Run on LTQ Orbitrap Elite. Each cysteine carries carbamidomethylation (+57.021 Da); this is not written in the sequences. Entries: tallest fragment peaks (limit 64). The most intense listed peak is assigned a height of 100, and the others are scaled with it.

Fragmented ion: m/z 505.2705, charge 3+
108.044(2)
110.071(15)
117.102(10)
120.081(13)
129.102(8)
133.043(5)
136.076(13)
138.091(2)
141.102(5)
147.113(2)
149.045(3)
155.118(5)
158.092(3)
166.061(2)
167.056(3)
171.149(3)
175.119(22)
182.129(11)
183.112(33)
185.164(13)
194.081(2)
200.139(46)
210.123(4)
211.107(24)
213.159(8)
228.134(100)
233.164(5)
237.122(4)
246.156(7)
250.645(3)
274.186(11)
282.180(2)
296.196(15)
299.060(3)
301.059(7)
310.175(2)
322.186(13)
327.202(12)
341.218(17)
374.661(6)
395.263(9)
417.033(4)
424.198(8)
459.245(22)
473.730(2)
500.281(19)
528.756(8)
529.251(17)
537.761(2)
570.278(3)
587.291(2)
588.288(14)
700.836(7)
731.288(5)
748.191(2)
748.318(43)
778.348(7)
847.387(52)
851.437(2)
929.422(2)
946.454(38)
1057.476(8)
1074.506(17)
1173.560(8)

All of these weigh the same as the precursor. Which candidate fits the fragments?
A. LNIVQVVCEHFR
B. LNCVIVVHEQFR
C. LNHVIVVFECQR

A, peptide LNIVQVVCEHFR. b and y ions matched: 15 for A, 4 for B and 3 for C.

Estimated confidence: secure, 99%
Identified fragments:
110.071	imm. H
120.081	imm. F
133.043	imm. C(cam)
158.092	y1-NH3+
175.119	y1+
185.164	internal IV-CO
200.139	a2+
210.123	b2-H2O+
211.107	b2-NH3+
213.159	internal IV
228.134	b2+
322.186	y2+
327.202	internal NIV
341.218	b3+
374.661	y5++
424.198	y6++
459.245	y3+
473.730	y7++
528.756	y8-H2O++
529.251	y8-NH3++
537.761	y8++
570.278	y4-H2O+
587.291	y9++
588.288	y4+
731.288	y5-NH3+
748.318	y5+
847.387	y6+
929.422	y7-NH3+
946.454	y7+
1057.476	y8-NH3+
1074.506	y8+